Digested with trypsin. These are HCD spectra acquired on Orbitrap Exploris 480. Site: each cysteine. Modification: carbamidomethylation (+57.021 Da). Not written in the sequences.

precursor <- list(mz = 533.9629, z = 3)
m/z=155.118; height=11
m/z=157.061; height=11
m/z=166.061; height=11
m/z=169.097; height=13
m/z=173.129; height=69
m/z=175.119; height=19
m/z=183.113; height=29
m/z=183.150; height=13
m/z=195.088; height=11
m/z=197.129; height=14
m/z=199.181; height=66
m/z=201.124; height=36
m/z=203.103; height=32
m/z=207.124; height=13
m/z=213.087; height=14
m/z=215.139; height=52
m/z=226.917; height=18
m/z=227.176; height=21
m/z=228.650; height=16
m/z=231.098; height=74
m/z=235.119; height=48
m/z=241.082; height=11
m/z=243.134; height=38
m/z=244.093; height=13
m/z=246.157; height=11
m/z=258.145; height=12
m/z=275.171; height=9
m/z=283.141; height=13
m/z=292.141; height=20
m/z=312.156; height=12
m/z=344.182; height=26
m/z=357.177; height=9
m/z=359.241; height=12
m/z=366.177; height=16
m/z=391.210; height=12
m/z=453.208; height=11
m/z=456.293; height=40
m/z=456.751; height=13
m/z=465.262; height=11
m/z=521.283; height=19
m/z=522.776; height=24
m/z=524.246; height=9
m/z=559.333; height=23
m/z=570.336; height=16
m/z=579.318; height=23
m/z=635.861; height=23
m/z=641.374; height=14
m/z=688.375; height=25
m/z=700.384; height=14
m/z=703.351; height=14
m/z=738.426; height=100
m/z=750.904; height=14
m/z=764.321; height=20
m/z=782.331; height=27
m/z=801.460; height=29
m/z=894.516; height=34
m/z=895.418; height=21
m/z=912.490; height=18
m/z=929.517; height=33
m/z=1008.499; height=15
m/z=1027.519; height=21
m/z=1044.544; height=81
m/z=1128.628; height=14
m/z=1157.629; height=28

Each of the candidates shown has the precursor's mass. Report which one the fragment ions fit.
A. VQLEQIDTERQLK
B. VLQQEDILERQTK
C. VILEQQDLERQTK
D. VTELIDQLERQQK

D

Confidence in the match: 0.99
Marked peaks:
173.129	a2
183.113	b2-H2O
201.124	b2
258.145	y2-NH3
275.171	y2
312.156	b3-H2O
344.182	TEL internal
357.177	IDQ internal
456.751	y7-NH3²⁺
465.262	y7²⁺
522.776	y8²⁺
559.333	y4
579.318	y9²⁺
635.861	y10²⁺
688.375	y5
700.384	y11²⁺
750.904	y12²⁺
801.460	y6
929.517	y7
1027.519	y8-NH3
1044.544	y8
1157.629	y9